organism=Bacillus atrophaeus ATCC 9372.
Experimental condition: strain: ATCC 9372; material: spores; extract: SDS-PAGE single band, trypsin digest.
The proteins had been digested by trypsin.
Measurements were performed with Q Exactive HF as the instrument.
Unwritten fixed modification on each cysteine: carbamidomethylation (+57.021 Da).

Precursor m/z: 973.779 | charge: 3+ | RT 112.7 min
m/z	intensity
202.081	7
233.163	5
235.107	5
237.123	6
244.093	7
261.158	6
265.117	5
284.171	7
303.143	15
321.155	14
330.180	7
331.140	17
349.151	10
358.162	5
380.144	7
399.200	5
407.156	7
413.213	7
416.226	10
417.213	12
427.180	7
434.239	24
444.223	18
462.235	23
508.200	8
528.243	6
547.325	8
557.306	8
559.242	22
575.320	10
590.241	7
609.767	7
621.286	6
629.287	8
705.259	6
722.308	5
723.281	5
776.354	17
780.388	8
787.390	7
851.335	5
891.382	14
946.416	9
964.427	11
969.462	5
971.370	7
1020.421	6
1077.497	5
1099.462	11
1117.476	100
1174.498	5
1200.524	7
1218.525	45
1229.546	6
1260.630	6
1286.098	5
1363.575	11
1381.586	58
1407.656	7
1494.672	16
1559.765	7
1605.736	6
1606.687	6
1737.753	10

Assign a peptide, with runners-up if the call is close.
#1 GGSFLIEDVTYDQIYTPEDFTDEHK 99%

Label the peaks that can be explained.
{"y2": 284.171, "y3": 413.213, "y4": 528.243, "y5": 629.287, "y6": 776.354, "y7": 891.382, "y8": 1020.421, "y9": 1117.476, "y9++": 559.242, "y10": 1218.525, "y10++": 609.767, "y11": 1381.586, "y12": 1494.672, "y14": 1737.753, "y20++": 1229.546, "y21++": 1286.098, "b3": 202.081, "b4": 349.151, "b5": 462.235, "b6": 575.320, "y9-H2O": 1099.462, "y10-H2O": 1200.524, "y11-H2O": 1363.575, "b4-H2O": 331.140, "b5-H2O": 444.223, "b6-H2O": 557.306, "a4": 321.155, "a5": 434.239, "a6": 547.325, "int(FL-CO)": 233.163, "int(SF)": 235.107, "int(TY-CO)": 237.123, "int(DQ)": 244.093, "int(FL)": 261.158, "int(TY)": 265.117, "int(IED)": 358.162, "int(TYD)": 380.144, "int(YDQ)": 407.156, "int(TYDQ)": 508.200, "int(PEDFT)": 590.241}

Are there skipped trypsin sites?
No missed cleavages.

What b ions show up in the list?
b3, b4, b5 and b6.